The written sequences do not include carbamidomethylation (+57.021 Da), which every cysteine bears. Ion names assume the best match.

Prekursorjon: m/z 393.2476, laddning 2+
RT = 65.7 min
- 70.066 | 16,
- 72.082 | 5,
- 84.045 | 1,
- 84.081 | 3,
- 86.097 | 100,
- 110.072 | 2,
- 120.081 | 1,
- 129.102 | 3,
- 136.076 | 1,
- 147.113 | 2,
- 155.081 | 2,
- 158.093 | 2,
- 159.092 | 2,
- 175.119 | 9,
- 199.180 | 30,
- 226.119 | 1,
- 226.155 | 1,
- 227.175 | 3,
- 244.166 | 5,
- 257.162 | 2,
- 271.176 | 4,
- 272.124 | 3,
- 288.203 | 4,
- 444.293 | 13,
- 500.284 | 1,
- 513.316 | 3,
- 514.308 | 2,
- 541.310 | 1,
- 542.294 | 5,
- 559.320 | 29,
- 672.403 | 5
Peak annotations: y1 = 175.119, y4 = 444.293, y5 = 559.320, y6 = 672.403, b2 = 227.175, y1-NH3 = 158.093, y5-H2O = 541.310, y5-NH3 = 542.294, a2 = 199.180, imm. V = 72.082, imm. L/I = 86.097
Candidate: LIDVLGR - 80%; alternatively LLVPTSR - 10%
Another sequence also explains some of the peaks.
Observed mass: 784.481 Da

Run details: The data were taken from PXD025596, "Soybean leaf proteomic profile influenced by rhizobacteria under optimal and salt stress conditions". The analysed material came from Glycine max. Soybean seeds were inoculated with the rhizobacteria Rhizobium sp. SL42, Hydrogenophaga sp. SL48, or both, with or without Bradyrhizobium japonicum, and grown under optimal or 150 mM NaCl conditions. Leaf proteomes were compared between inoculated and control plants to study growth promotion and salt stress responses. Sample details: material: leaf; setting: growth chamber, vermiculite; time: 28 days after planting. Digestion protease: trypsin. Measurements were performed with Q Exactive HF as the instrument.